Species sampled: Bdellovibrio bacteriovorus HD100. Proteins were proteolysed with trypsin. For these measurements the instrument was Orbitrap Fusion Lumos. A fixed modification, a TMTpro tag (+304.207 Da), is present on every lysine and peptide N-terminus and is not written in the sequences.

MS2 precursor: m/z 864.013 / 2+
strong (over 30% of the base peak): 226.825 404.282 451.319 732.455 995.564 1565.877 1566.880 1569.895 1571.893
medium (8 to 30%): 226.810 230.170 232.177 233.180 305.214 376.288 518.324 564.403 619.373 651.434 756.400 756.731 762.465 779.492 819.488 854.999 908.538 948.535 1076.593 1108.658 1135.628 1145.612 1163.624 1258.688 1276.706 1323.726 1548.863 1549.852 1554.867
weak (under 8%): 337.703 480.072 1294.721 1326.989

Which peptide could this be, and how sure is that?
VNTLSEQSIK (99%)

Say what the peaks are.
| m/z | ion |
|---|---|
| 305.21 | tag ion |
| 376.29 | a1 |
| 404.28 | b1 |
| 451.32 | y1 |
| 518.32 | b2 |
| 564.40 | y2 |
| 619.37 | b3 |
| 651.43 | y3 |
| 732.46 | b4 |
| 762.47 | y4-NH3 |
| 779.49 | y4 |
| 819.49 | b5 |
| 855.00 | precursor-H2O^2 |
| 908.54 | y5 |
| 948.54 | b6 |
| 995.56 | y6 |
| 1076.59 | b7 |
| 1108.66 | y7 |
| 1135.63 | a8 |
| 1145.61 | b8-H2O |
| 1163.62 | b8 |
| 1258.69 | b9-H2O |
| 1276.71 | b9 |

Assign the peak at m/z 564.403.
That peak, m/z 564.403, is y2: the last 2 residues (IK), charge 1+.